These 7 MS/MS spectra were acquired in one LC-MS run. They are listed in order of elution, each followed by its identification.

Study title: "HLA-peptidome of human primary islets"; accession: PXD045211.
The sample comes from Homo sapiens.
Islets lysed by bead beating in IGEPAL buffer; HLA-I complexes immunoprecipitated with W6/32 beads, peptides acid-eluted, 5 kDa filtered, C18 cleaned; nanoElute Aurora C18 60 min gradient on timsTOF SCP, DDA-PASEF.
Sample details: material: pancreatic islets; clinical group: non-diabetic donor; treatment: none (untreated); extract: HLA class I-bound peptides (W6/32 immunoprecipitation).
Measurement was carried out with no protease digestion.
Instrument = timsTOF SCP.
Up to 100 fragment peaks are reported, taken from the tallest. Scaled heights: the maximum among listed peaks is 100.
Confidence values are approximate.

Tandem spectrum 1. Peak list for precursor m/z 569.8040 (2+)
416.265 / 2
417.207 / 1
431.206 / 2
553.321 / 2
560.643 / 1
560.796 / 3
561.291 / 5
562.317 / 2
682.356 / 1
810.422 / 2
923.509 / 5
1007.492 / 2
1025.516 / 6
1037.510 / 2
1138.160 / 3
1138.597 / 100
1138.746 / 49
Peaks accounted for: {"y3": 416.265, "b7-H2O++": 417.207, "y4": 553.321, "parent-H2O++": 560.796, "parent-NH3++": 561.291, "y5": 682.356, "y6": 810.422, "y7": 923.509, "b8": 1007.492, "parent": 1138.597}
Proposed sequence: SQLQEHQRI
Est. probability: 0.90
Lower-ranked matches: none found
Molecular formula: C47H79N17O16; Theoretical neutral mass: 1137.5891 Da; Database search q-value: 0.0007

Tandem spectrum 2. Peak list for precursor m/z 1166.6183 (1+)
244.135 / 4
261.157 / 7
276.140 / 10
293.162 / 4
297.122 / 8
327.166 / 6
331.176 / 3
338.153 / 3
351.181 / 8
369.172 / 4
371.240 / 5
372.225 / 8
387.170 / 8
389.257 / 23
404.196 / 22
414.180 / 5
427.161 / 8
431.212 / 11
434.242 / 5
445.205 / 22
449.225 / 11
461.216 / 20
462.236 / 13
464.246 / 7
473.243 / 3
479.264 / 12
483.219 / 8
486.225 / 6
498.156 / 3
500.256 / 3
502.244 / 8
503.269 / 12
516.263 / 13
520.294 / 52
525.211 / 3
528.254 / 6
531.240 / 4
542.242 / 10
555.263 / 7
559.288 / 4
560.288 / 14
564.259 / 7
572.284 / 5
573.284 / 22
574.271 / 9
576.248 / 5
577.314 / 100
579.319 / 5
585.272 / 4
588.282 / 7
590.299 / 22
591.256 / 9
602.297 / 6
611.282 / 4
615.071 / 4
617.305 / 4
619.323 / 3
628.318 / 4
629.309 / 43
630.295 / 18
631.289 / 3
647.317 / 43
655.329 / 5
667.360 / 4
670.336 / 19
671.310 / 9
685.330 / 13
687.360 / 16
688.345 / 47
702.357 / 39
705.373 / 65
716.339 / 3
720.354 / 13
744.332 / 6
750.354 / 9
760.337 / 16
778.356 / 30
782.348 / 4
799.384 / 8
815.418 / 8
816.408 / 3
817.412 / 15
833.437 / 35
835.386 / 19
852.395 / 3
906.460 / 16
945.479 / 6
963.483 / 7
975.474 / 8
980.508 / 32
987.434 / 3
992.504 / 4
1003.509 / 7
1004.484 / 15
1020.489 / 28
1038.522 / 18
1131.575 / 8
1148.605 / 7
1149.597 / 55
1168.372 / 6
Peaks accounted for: {"y2": 261.157, "internal FQ": 276.140, "y3-H2O": 371.240, "y3": 389.257, "internal FQQ": 404.196, "internal GMKN": 431.212, "a4": 434.242, "internal FQQG": 461.216, "b4": 462.236, "internal VFQQ": 503.269, "y4": 520.294, "y5-NH3": 560.288, "b5-H2O": 572.284, "y5": 577.314, "b5": 590.299, "a6": 619.323, "b6-H2O": 629.309, "b6-NH3": 630.295, "b6-NH3 M+1": 631.289, "b6": 647.317, "y6-NH3": 688.345, "y6": 705.373, "a7": 750.354, "b7-H2O": 760.337, "b7": 778.356, "y7-NH3": 816.408, "y7": 833.437, "b8": 906.460, "y8-NH3": 963.483, "y8": 980.508, "a9": 992.504, "b9": 1020.489, "parent-H2O": 1148.605, "parent-NH3": 1149.597}
Proposed sequence: SVFQQGMKNK
Est. probability: 0.99
Lower-ranked matches: none found
Molecular formula: C50H83N15O15S; Theoretical neutral mass: 1165.5914 Da; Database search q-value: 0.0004

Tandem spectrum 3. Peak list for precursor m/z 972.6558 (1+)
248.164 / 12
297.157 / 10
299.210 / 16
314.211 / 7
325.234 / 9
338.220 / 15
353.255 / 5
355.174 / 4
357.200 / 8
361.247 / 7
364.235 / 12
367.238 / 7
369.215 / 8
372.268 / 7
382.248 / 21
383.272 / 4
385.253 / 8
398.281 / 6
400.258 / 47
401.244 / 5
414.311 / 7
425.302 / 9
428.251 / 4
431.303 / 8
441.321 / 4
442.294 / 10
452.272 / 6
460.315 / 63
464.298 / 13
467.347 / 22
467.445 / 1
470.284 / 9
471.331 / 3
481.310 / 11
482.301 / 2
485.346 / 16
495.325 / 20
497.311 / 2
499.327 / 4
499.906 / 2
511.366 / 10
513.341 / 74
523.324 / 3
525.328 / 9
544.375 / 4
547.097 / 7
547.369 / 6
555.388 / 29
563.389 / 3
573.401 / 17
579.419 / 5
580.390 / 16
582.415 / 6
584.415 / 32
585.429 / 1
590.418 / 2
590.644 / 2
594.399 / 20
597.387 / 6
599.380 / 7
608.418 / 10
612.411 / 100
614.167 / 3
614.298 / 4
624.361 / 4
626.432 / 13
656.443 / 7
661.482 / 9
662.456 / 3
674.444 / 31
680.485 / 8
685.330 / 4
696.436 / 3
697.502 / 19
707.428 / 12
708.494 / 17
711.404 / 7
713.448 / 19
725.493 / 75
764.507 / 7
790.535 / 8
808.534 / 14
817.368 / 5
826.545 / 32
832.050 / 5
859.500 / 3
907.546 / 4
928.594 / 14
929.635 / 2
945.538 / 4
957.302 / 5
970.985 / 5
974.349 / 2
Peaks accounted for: {"y2": 248.164, "b3": 299.210, "internal TIV": 314.211, "y3": 361.247, "a4": 372.268, "b4-H2O": 382.248, "b4": 400.258, "y4": 460.315, "a5": 485.346, "b5": 513.341, "y5-H2O": 555.388, "y5": 573.401, "a6": 584.415, "b6-H2O": 594.399, "b6": 612.411, "y6-H2O": 656.443, "y6": 674.444, "a7": 697.502, "b7": 725.493, "b8-H2O": 808.534, "b8": 826.545}
Proposed sequence: LGKTIVITK
Est. probability: 0.99
Lower-ranked matches: none found
Molecular formula: C45H85N11O12; Theoretical neutral mass: 971.6379 Da; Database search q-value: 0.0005

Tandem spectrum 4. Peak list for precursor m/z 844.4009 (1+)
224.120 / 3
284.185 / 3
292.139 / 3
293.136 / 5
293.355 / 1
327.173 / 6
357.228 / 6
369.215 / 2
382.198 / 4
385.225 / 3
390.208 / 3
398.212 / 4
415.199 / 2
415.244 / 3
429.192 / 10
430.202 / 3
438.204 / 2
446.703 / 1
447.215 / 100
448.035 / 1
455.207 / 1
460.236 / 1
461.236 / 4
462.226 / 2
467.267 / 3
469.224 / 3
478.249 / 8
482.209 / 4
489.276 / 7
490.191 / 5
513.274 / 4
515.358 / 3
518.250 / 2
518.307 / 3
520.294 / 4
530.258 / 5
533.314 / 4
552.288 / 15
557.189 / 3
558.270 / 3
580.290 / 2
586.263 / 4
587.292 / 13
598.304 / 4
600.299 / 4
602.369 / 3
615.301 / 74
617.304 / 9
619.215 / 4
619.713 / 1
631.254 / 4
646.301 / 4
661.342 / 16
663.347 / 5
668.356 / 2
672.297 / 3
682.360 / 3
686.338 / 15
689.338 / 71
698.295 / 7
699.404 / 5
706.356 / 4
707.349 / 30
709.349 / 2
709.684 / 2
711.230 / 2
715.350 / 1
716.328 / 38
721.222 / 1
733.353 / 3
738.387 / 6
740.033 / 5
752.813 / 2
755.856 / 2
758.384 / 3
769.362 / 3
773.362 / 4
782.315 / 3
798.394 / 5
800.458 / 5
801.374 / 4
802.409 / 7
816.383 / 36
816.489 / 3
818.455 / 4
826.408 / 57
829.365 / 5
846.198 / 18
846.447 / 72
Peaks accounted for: {"internal PGH": 292.139, "y2": 293.136, "b4": 327.173, "b5": 398.212, "y4": 447.215, "internal PAPGH": 460.236, "y5": 518.250, "b7": 552.288, "y6": 615.301, "a8": 661.342, "y7": 686.338, "b8": 689.338, "y8": 773.362, "parent-H2O": 826.408}
Proposed sequence: ASAPAPGHH
Est. probability: 0.90
Lower-ranked matches: none found
Molecular formula: C36H53N13O11; Theoretical neutral mass: 843.3987 Da; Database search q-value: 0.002

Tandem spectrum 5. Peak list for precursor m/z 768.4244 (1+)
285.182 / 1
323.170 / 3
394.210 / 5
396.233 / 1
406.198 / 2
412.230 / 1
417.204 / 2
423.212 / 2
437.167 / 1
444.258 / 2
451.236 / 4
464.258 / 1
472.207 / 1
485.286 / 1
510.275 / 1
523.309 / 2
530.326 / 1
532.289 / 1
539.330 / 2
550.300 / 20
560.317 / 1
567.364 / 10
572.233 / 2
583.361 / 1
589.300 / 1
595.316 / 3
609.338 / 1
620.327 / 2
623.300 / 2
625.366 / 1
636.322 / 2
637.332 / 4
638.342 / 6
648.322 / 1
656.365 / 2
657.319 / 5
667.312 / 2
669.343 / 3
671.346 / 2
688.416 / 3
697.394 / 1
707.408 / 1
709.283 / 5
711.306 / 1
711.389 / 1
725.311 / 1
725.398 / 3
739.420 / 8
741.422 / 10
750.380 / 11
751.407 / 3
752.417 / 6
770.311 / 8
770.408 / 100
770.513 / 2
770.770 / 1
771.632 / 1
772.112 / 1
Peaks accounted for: {"b4": 323.170, "b5": 394.210, "b6": 451.236, "b7-H2O": 532.289, "b7": 550.300, "a8": 609.338, "b8": 637.332, "y8": 711.389, "parent-NH3": 751.407}
Proposed sequence: GPPAAGVSL
Est. probability: 0.90
Lower-ranked matches: none found
Molecular formula: C34H57N9O11; Theoretical neutral mass: 767.4178 Da; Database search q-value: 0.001

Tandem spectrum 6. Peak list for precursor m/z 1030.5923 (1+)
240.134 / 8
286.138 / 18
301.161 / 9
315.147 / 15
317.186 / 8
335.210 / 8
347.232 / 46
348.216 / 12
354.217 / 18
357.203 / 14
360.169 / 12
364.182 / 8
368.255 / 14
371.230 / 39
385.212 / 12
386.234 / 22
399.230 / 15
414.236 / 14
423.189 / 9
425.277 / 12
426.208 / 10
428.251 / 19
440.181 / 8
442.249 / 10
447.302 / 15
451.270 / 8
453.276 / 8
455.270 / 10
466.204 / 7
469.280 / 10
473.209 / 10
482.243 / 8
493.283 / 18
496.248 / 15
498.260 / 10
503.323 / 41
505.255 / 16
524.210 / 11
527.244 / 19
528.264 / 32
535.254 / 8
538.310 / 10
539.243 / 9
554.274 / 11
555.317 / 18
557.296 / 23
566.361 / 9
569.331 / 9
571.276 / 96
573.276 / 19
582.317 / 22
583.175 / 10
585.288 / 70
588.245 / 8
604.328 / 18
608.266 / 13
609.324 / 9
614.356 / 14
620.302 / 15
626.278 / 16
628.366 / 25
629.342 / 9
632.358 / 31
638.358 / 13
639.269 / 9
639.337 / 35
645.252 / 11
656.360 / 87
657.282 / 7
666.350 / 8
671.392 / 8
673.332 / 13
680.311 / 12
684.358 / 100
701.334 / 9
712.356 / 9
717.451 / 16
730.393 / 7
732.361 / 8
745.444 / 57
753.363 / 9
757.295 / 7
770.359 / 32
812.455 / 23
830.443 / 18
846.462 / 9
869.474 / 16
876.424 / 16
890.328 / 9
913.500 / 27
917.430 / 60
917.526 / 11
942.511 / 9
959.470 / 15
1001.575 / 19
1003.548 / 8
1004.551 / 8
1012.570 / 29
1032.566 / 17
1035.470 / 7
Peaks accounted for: {"b3": 286.138, "y3": 347.232, "a4": 371.230, "internal GVKT": 386.234, "b4": 399.230, "internal EGVK": 414.236, "y5": 503.323, "b5": 528.264, "a6": 557.296, "b6": 585.288, "y6-H2O": 614.356, "y6": 632.358, "a7": 656.360, "b7-H2O": 666.350, "b7": 684.358, "y7": 745.444, "b8": 812.455, "b9": 913.500, "parent-H2O": 1012.570}
Proposed sequence: GLDIEGVKTV
Est. probability: 0.99
Lower-ranked matches: none found
Molecular formula: C45H79N11O16; Theoretical neutral mass: 1029.5706 Da; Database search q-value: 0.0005

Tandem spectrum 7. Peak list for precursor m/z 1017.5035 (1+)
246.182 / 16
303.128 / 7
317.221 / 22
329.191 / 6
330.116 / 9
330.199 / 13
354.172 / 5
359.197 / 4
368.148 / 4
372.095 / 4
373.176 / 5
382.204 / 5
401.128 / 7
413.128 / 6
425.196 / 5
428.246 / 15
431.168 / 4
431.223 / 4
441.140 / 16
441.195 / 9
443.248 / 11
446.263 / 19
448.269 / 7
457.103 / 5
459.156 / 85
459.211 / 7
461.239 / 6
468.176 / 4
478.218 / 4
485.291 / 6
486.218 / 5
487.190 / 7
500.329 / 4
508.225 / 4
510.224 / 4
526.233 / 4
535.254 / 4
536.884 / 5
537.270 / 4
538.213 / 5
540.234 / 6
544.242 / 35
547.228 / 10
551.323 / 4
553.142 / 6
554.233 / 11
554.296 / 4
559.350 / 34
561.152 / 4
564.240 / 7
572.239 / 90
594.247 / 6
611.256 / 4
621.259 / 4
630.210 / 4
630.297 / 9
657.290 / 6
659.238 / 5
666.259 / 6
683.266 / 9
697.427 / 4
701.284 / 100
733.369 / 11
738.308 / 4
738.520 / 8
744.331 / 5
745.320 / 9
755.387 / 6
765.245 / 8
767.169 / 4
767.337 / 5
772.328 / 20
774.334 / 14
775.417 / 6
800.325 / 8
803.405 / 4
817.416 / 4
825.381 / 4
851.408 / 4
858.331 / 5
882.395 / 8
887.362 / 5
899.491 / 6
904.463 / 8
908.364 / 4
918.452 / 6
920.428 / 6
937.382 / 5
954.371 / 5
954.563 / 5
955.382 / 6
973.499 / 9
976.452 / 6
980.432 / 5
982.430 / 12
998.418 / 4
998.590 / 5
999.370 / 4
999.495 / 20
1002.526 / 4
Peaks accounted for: {"y2": 246.182, "y3": 317.221, "b3": 330.116, "y4-H2O": 428.246, "a4": 431.168, "b4-H2O": 441.140, "y4": 446.263, "b4": 459.156, "internal SEIE": 459.211, "a5": 544.242, "b5-H2O": 554.233, "y5": 559.350, "b5": 572.239, "b6-H2O": 683.266, "b6": 701.284, "a7": 744.331, "b7": 772.328, "y7": 775.417, "b8-H2O": 882.395, "parent-H2O": 999.495}
Proposed sequence: (pyro)-QMSEIEAKV
Est. probability: 0.99
Lower-ranked matches: none found
Molecular formula: C43H72N10O16S; Theoretical neutral mass: 1016.4848 Da; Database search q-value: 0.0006